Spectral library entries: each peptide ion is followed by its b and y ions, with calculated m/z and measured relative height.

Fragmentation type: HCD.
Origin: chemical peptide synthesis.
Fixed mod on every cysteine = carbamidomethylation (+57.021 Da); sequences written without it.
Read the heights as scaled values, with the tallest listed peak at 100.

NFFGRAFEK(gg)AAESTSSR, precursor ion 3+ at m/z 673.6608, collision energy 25
175.119/1 = y1
262.119/20 = b2
349.183/4 = y3
409.187/9 = b3
450.231/8 = y4
525.762/10 = y9^2+
537.263/26 = y5
590.284/5 = y10^2+
606.301/13 = b9^2+
622.310/3 = b5
641.820/21 = b10^2+
663.818/3 = y11^2+
666.305/41 = y6
677.339/16 = b11^2+
693.347/3 = b6
699.336/1 = y12^2+
737.342/49 = y7
741.860/10 = b12^2+
777.387/2 = y13^2+
785.376/3 = b13^2+
805.898/32 = y14^2+
808.380/28 = y8
840.415/8 = b7
879.432/100 = y15^2+
952.966/4 = y16^2+
969.458/14 = b8
1050.517/2 = y9

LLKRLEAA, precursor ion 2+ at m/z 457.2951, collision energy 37
161.092/9 = y2
227.175/5 = b2
344.211/4 = y6^2+
377.253/2 = b6^2+
400.753/11 = y7^2+
412.771/2 = b7^2+
511.371/6 = b4
559.320/17 = y5
624.456/1 = b5
687.415/100 = y6
753.498/10 = b6
800.499/54 = y7
824.535/2 = b7

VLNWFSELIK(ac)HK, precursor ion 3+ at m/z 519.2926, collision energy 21
213.160/12 = b2
327.203/2 = b3
513.282/2 = b4
522.298/5 = y8^2+
615.338/11 = y9^2+
672.359/100 = y10^2+
728.901/25 = y11^2+
896.520/1 = y7
1043.588/1 = y8